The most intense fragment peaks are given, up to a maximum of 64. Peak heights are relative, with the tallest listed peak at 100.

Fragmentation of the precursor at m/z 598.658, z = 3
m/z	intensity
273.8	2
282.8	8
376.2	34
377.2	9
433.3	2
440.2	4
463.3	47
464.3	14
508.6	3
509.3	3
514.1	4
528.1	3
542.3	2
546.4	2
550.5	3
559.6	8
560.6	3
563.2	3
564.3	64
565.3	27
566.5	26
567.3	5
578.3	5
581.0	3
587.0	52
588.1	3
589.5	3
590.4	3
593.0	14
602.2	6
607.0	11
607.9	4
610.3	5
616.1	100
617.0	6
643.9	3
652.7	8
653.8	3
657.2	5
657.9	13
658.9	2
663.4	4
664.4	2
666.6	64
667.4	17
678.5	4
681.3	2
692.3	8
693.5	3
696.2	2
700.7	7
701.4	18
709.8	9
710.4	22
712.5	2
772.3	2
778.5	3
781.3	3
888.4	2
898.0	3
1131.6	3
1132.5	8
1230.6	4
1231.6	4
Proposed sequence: RIGIFGQDEDVTSK[+229.1629]
ID confidence: 99%
Theoretical neutral mass: 1792.9522 Da; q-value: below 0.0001; Protein's organism: Homo sapiens; Precursor neutral mass: 1792.952 Da
Fragment ions:
273.8	2	?
282.8	8	?
376.2	34	y1
377.2	9	y1+i
433.3	2	?
440.2	4	b4
463.3	47	y2
464.3	14	y2+i
508.6	3	?
509.3	3	?
514.1	4	?
528.1	3	?
542.3	2	?
546.4	2	y3-H2O
550.5	3	?
559.6	8	?
560.6	3	?
563.2	3	?
564.3	64	y3
565.3	27	y3+i
566.5	26	?
567.3	5	?
578.3	5	?
581.0	3	?
587.0	52	?
588.1	3	?
589.5	3	?
590.4	3	?
593.0	14	precursor-H2O^3
602.2	6	?
607.0	11	b11-H2O^2
607.9	4	?
610.3	5	?
616.1	100	b11^2
617.0	6	?
643.9	3	?
652.7	8	?
653.8	3	?
657.2	5	?
657.9	13	?
658.9	2	?
663.4	4	y4
664.4	2	y4+i
666.6	64	b12^2
667.4	17	?
678.5	4	?
681.3	2	?
692.3	8	?
693.5	3	?
696.2	2	?
700.7	7	?
701.4	18	?
709.8	9	b13^2
710.4	22	?
712.5	2	?
772.3	2	b7
778.5	3	y5
781.3	3	?
888.4	2	?
898.0	3	?
1131.6	3	b10
1132.5	8	?
1230.6	4	b11
1231.6	4	?

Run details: The biological source of the sample is Homo sapiens. Conditions of this sample: strain: SH-SY5Y; material: cell lysate; extract: streptavidin enrichment of probe-labelled proteins. The protease here was trypsin. Fragment spectra were generated by CID and measured on Orbitrap Fusion Lumos. The fragment scans are low resolution (about ±0.5 m/z).